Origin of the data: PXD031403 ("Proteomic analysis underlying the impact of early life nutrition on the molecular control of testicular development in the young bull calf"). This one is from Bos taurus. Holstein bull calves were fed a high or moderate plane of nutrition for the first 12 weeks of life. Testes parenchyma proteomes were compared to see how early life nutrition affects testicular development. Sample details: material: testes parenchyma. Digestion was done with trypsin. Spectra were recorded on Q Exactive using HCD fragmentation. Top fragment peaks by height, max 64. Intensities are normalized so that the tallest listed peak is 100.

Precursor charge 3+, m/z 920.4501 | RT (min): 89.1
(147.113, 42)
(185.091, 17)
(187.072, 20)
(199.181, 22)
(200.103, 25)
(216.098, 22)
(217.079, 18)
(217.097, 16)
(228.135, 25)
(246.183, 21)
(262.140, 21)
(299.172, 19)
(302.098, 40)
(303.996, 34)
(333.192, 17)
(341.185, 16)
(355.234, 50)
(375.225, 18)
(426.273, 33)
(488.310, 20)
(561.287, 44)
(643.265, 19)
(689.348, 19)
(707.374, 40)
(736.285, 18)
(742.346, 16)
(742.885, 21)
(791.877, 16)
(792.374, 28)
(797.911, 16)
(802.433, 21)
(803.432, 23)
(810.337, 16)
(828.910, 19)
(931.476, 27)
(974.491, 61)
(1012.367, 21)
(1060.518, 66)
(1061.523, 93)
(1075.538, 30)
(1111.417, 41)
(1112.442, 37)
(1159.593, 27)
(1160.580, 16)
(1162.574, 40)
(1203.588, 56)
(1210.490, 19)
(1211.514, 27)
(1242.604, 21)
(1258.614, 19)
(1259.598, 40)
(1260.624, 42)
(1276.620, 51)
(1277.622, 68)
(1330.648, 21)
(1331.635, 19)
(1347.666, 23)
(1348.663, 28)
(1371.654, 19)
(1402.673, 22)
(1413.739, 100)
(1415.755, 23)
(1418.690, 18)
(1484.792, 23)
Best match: VPTHIVDYSETEQTVEELQGEIDK (confidence 0.99)
Modifications: none | Mass error: +3.6 ppm | Share of listed intensity explained: 24% | Source protein: Mitochondrial Rho GTPase 2 (RHOT2, Q5E9M9) | Species: Bos taurus | Observed mass: 2758.328 Da
What each peak is: 147.11 -> y1 | 262.14 -> y2 | 375.23 -> y3 | 561.29 -> y5 | 689.35 -> y6 | 802.43 -> y7 | 931.48 -> y8 | 1060.52 -> y9 | 1159.59 -> y10 | 1260.62 -> y11 | 1330.65 -> y23++ | 1242.60 -> b11 | 1371.65 -> b12 | 791.88 -> b14-H2O++ | 792.37 -> b14-NH3++ | 299.17 -> internal LQG